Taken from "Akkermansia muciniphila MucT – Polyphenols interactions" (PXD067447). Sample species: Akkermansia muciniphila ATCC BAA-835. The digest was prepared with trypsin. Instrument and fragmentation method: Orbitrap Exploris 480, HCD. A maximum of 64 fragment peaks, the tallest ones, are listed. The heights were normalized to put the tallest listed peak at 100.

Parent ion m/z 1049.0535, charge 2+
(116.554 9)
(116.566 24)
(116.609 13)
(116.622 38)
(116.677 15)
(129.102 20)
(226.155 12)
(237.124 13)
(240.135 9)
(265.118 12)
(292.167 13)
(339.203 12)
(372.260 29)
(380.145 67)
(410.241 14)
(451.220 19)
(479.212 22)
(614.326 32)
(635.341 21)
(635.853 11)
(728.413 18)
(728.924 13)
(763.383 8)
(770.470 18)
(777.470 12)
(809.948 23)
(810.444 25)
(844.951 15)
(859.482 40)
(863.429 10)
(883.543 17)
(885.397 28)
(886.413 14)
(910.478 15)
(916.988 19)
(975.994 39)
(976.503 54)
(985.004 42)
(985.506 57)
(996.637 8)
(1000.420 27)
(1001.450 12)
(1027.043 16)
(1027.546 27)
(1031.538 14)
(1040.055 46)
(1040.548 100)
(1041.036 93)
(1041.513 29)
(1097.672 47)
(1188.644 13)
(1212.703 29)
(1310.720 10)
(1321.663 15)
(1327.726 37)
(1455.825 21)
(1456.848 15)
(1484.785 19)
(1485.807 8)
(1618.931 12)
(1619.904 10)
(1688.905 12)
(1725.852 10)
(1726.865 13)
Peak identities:
1040.548,precursor-NH3++
380.145,b3
976.503,b16++ M+1
1097.672,y9
1040.055,precursor-H2O++
859.482,y14++
975.994,b16++
1327.726,y11
1212.703,y10
372.260,y3
885.397,b7
1000.420,b8
810.444,y13++ M+1
809.948,y13++
479.212,b4
1455.825,y12
129.102,y1-H2O
916.988,y15++
451.220,a4
728.413,y12++
770.470,y6
883.543,y7
292.167,int(YK)
1726.865,b14 M+1
237.124,a2
265.118,b2
226.155,int(PK)
1725.852,b14
863.429,b14++
1310.720,y11-NH3
996.637,y8
ID: TYDVYKDDTLLNRQPKK (prob. 0.99)
Mods: none
Formula: C93H149N25O30
Theoretical neutral mass: 2096.0902 Da
Error: +1.1 ppm
Intensity explained: 56%
Bond coverage: 12 of 16
Taxon: Akkermansia muciniphila
Neutral mass: 2096.092 Da